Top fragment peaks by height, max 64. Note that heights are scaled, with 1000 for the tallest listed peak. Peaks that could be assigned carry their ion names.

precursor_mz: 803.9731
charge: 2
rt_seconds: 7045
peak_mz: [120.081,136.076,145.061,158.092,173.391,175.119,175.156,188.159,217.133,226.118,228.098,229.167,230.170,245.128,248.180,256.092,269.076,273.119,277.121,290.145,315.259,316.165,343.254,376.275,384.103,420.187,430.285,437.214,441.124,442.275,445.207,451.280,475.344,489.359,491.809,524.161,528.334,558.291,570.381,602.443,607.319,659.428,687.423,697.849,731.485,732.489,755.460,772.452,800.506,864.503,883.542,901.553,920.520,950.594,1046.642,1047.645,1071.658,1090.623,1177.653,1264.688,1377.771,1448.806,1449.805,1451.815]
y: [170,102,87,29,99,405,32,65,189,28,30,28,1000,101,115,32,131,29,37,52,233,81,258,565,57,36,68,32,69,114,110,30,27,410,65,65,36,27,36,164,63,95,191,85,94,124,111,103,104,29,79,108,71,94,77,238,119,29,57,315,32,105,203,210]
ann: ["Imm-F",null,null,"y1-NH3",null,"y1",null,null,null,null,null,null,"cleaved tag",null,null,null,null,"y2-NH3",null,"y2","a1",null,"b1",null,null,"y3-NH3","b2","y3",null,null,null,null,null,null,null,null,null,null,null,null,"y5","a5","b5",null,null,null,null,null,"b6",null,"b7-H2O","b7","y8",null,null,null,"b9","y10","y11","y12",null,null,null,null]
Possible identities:
* [TMT6plex]-ISSGLLTVAVFDR - high
Explained intensity: 44% | Bonds covered: 11 of 12 | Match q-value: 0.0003 | Organism: Drosophila melanogaster | Residues the ladder does not order: G4-L5

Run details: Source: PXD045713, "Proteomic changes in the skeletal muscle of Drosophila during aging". Organism of origin: Drosophila melanogaster. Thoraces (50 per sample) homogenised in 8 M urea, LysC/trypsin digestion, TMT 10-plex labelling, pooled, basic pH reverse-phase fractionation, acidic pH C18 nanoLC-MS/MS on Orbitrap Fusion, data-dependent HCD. Recorded for this sample: run type: fraction series; strain: w1118; material: thorax (skeletal muscle), male; mixed conditions: age 1 week and 8 weeks; fraction: 10. Proteolysis: trypsin. Measured on Orbitrap Fusion (HCD).